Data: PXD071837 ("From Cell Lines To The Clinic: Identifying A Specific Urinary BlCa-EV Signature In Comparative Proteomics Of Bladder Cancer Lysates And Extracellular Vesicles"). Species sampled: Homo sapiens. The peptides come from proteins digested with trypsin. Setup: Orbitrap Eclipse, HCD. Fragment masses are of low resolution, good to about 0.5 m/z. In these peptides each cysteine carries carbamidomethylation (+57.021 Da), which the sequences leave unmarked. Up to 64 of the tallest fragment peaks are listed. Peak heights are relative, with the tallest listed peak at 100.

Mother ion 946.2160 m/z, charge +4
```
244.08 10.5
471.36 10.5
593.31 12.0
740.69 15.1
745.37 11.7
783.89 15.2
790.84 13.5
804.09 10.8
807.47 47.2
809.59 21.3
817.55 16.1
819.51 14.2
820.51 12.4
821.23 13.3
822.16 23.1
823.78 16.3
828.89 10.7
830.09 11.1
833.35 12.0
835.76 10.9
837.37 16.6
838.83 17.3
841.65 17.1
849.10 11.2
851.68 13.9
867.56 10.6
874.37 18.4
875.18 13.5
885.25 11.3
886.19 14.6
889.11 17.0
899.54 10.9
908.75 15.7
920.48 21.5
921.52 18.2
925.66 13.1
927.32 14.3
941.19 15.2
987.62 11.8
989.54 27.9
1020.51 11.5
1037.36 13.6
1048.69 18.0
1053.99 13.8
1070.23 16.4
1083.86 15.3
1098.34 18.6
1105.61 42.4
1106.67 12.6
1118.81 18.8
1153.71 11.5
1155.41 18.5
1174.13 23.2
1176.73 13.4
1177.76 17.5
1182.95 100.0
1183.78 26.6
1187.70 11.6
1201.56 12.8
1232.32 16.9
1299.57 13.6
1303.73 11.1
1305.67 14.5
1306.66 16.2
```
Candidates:
- GHVEPGEDDLETALRETQEEAGIEAGQLTIIEGFK (90%)
Elemental formula: C162H257N43O61
Theoretical neutral mass: 3780.8330 Da
Share of listed intensity explained: 34%
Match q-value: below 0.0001
From protein: Bis(5'-nucleosyl)-tetraphosphatase [asymmetrical] (NUDT2, P50583)
Protein positions: 43-77
Taxon: Homo sapiens
Order taken from the database: G1-D8, D9-T17, A21-G22, T29-I30, I31-K35
Marked peaks: 1182.95 -> b22++; 807.47 -> y7; 1105.61 -> y10; 989.54 -> b18++; 920.48 -> y8; 1118.81 -> b20++; 1048.69 -> y9; 1305.67 -> y12; 1053.99 -> b19++; 1176.73 -> y11; 821.23 -> b8; 925.66 -> b17++; 1106.67 -> y10 isotope; 593.31 -> y5; 1303.73 -> b24++